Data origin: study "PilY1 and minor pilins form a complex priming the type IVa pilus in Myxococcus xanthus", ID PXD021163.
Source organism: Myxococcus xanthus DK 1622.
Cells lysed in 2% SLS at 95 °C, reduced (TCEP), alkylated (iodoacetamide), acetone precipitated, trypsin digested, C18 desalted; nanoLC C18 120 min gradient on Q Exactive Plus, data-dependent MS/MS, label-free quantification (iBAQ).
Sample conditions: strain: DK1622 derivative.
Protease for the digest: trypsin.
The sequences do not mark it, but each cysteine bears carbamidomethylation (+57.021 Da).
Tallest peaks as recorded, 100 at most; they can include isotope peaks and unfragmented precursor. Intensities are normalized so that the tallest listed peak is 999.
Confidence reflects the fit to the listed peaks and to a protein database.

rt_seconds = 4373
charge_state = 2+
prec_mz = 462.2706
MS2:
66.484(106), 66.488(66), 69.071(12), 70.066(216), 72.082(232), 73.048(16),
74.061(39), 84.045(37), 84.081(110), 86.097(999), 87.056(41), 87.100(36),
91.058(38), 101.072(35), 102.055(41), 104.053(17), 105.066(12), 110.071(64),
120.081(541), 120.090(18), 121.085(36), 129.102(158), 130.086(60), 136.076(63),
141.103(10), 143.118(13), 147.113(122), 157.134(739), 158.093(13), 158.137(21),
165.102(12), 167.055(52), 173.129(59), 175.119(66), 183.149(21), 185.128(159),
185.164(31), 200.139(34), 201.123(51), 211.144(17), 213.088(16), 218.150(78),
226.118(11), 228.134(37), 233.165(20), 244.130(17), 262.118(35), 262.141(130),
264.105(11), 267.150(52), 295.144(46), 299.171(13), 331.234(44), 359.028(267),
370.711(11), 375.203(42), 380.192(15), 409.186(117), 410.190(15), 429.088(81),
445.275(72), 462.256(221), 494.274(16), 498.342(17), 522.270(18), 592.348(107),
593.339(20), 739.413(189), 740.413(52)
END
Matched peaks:
y1 +K	147.113
y2 +A	218.150
y3 +L	331.234
y4 +N	445.275
y5 +F	592.348
y6 +F	739.413
b2 +AL	185.128
y1-H2O	129.102
y1-NH3	130.086
y2-H2O	200.139
y2-NH3	201.123
a2	157.134
internal NL	228.134
internal FN	262.118
internal FF-CO	267.150
internal FF	295.144
internal NLA	299.171
internal FNL	375.203
internal FFN	409.186
internal LFFN	522.270
imm K-NH3	84.081
imm L/I	86.097
imm N	87.056
imm F	120.081
imm L/I 13C	87.100
imm F 13C	121.085
a2 13C	158.137
internal FFN 13C	410.190
y6 13C	740.413
Candidate peptides:
1. ALFFNLAK: 0.99
Theoretical neutral mass: 922.5276 Da | Mass error: -1.1 ppm | Backbone bonds with an ion: 6 of 7 | Species: Myxococcus xanthus | Precursor neutral mass: 922.527 Da